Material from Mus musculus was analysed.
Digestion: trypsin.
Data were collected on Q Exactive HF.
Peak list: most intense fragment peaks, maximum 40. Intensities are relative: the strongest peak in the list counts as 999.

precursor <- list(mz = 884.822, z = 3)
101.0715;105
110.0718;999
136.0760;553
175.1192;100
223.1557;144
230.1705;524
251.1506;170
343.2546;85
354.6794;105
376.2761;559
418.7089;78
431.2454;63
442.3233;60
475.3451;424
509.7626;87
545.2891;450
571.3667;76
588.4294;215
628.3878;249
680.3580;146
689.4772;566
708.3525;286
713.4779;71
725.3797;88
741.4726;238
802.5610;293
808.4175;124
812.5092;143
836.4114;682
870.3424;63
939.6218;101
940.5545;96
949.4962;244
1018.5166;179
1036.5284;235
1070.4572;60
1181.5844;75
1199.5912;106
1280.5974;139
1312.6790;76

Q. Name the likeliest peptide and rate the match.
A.
- (tmt)-SGGNYQISYLENSAHLTIVK(tmt) (0.99)

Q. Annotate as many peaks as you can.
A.
- imm(H), 110.0718
- b6, 836.4114
- y4, 689.4772
- y1, 376.2761
- imm(Y), 136.0760
- cleaved tag, 230.1705
- b4, 545.2891
- y2, 475.3451
- y5, 802.5610
- b5, 708.3525
- b7, 949.4962
- b8, 1036.5284
- y3, 588.4294
- b8-H2O, 1018.5166
- internal HL, 251.1506
- a5, 680.3580
- internal HL-CO, 223.1557
- a6, 808.4175
- b9, 1199.5912
- imm(Q), 101.0715
- y6, 939.6218
- b10, 1312.6790
- b9-H2O, 1181.5844
- b3, 431.2454